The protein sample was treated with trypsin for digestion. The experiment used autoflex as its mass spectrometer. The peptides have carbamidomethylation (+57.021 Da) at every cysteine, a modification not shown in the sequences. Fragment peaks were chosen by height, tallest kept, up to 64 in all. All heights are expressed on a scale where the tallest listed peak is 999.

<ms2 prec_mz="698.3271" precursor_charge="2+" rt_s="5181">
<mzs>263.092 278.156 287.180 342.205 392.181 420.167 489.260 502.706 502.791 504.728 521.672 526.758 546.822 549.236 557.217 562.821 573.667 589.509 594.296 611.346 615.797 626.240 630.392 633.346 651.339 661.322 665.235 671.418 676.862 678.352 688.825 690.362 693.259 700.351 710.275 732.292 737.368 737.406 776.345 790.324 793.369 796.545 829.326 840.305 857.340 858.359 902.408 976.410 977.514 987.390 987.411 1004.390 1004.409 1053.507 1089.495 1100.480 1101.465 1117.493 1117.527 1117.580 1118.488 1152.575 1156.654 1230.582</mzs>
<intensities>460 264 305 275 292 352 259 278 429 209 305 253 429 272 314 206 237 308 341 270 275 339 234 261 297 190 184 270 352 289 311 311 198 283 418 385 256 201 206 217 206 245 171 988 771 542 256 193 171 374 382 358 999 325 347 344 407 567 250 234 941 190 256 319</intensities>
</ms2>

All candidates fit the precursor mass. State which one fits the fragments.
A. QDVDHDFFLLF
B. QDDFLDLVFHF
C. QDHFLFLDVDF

Select A (QDVDHDFFLLF). The b and y ion matches total 9 for A, 3 for B and 3 for C.

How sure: 0.99
Identified fragments: 420.167 = b7-H2O++, 502.706 = b8++, 615.797 = b10++, 693.259 = b6-NH3, 710.275 = b6, 840.305 = b7-NH3, 857.340 = b7, 987.390 = b8-NH3, 1004.409 = b8, 1053.507 = y8, 1089.495 = a9, 1100.480 = b9-NH3, 1117.493 = b9, 1152.575 = y9, 1230.582 = b10